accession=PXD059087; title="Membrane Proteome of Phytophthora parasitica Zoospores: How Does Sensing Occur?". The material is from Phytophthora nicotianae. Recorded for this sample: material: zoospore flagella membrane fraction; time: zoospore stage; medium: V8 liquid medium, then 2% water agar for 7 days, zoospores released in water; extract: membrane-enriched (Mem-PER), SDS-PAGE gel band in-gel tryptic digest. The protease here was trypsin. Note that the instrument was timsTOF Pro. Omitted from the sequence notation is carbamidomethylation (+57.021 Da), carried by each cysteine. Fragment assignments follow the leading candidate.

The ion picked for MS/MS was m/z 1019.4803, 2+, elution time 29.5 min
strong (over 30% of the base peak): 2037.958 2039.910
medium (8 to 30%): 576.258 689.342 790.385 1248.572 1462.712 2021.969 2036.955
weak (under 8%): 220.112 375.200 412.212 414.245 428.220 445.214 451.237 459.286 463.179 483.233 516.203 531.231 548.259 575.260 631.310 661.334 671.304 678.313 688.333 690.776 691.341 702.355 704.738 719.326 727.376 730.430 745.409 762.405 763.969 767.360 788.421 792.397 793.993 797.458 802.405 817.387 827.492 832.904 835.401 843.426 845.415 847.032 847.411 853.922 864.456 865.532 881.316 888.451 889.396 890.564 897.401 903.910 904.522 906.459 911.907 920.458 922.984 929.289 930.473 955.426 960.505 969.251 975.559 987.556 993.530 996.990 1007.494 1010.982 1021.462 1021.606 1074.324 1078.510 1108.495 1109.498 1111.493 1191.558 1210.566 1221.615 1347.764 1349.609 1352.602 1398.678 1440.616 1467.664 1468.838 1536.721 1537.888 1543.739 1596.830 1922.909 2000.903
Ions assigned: 375.200 [y3+], 702.355 [y6+], 817.387 [y7+], 930.473 [y8+], 1191.558 [y10+], 1248.572 [y11+], 1349.609 [y12+], 1462.712 [y13+], 853.922 [y15++], 576.258 [b5+], 689.342 [b6+], 790.385 [b7+], 847.411 [b8+], 1108.495 [b10+], 845.415 [y15-NH3++], 548.259 [a5+], 1010.982 [prec-NH3++], 2037.958 [prec+], 428.220 [IDAQ internal], 1109.498 [b10+ isotope]
Suggested sequence: AMEMILTGNM(ox)IDAQQAER, firm, 99%
Theoretical neutral mass: 2036.9329 Da
Bond coverage: 9 of 17
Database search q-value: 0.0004
Neutral mass: 2036.946 Da